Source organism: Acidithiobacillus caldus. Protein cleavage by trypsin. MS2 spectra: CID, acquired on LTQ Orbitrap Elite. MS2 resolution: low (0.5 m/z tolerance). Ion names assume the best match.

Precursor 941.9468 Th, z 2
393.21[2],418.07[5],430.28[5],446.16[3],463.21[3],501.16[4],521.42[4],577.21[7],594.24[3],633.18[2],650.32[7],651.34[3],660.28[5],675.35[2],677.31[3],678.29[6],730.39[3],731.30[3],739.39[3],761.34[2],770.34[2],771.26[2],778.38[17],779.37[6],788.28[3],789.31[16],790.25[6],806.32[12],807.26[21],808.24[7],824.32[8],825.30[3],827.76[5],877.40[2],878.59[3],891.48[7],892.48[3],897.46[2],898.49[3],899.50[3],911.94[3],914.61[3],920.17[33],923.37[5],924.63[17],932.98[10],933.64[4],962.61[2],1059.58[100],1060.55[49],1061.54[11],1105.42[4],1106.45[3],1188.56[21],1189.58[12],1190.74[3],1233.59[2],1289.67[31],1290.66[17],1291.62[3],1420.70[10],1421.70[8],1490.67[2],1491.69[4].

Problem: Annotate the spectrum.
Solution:
y(3)	393.21
b(5)-NH3	446.16
b(5)	463.21
b(6)-NH3	577.21
b(6)	594.24
y(5)	650.32
y(5) isotope	651.34
b(7)-H2O	677.31
b(7)-NH3	678.29
y(6)-NH3	761.34
y(6)	778.38
y(6) isotope	779.37
b(8)-H2O	806.32
b(8)-NH3	807.26
b(8)-NH3 isotope	808.24
b(8)	824.32
b(8) isotope	825.30
y(7)	891.48
y(7) isotope	892.48
p-H2O^2	932.98
y(8)	962.61
y(9)	1059.58
y(9) isotope	1060.55
b(11)	1105.42
b(11) isotope	1106.45
y(10)	1188.56
y(10) isotope	1189.58
b(12)	1233.59
y(11)	1289.67
y(11) isotope	1290.66
y(12)	1420.70
y(12) isotope	1421.70
b(14)	1490.67
y(13)	1491.69

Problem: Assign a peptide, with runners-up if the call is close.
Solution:
1. YGGNAMTEPALQEQFAR [near certain]

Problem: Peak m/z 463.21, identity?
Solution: The ion observed at m/z 463.21 is b(5). It represents the first 5 residues (YGGNA), charge 1+.

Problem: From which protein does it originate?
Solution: Acetylglutamate kinase (argB, A0A1E7YID4), residues 33 to 49.